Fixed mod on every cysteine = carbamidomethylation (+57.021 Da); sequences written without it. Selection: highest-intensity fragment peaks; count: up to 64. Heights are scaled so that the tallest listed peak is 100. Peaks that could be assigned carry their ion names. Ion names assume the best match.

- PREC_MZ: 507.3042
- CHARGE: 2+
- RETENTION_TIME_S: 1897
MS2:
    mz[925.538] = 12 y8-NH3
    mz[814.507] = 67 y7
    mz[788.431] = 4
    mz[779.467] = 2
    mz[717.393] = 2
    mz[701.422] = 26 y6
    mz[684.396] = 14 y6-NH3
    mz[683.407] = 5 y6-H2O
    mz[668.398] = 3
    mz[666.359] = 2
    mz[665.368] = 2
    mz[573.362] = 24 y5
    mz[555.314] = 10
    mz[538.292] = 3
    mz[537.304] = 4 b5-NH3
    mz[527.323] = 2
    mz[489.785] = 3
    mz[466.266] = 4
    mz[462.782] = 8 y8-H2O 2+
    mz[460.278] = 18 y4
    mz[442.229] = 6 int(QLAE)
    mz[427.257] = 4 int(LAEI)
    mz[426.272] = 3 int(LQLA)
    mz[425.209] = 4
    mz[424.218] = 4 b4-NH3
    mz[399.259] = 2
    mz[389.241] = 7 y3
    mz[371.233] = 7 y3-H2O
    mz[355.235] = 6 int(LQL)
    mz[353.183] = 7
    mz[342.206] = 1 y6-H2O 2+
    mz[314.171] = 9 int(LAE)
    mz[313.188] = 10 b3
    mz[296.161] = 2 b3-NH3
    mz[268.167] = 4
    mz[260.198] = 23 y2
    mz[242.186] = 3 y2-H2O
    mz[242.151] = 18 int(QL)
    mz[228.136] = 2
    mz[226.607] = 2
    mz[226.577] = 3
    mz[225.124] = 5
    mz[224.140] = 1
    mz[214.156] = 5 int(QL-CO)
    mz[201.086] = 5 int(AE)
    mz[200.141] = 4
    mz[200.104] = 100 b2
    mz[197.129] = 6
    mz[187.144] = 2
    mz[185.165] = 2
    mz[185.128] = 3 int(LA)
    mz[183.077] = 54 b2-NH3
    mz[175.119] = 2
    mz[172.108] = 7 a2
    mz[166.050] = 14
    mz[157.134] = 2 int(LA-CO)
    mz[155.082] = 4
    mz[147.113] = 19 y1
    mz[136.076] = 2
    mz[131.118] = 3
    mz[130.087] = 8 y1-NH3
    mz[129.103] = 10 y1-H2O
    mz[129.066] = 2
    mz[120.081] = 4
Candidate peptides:
1. AQLQLAEIK (confident, 99%)
Calculated monoisotopic mass: 1012.5917 Da | Error: +2.1 ppm | Explained intensity: 82% | Bond coverage: 7 of 8 | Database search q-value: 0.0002 | Residues whose order the peaks leave open: A1-Q2

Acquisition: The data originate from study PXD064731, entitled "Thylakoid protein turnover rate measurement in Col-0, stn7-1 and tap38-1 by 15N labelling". The origin of the sample is Arabidopsis thaliana. Experimental condition: strain: Col-0; genotype: wild type; treatment: 15N metabolic labelling. Proteolysis was carried out with trypsin. Note that the data were acquired on Orbitrap Exploris 240 with HCD fragmentation.